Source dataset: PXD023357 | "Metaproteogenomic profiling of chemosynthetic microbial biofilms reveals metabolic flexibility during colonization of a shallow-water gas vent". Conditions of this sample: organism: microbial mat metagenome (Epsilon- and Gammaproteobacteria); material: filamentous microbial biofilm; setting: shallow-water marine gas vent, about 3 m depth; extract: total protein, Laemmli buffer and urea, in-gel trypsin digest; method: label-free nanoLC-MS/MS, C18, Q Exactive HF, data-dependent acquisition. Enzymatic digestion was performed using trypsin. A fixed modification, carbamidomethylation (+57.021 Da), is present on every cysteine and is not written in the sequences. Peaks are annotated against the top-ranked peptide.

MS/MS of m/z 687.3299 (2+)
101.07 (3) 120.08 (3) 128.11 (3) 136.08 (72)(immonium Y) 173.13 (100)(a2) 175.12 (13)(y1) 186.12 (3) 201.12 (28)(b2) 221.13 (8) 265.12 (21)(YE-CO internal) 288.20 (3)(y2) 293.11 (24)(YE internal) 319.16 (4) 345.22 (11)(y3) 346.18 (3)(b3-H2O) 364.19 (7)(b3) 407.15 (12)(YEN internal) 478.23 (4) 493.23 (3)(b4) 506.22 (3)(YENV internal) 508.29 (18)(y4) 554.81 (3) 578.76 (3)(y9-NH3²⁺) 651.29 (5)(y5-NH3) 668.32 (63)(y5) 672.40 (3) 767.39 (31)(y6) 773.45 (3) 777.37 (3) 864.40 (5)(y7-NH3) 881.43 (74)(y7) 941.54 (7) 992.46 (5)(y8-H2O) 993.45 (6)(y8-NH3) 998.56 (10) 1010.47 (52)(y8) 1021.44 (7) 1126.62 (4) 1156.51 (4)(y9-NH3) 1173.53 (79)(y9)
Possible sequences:
* SIYENVCYGLR [99%]
Monoisotopic mass: 1372.6445 Da | Share of listed intensity explained: 91% | Bond coverage: 9 of 10 | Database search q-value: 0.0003 | Order not fixed by the main ion series: S1-I2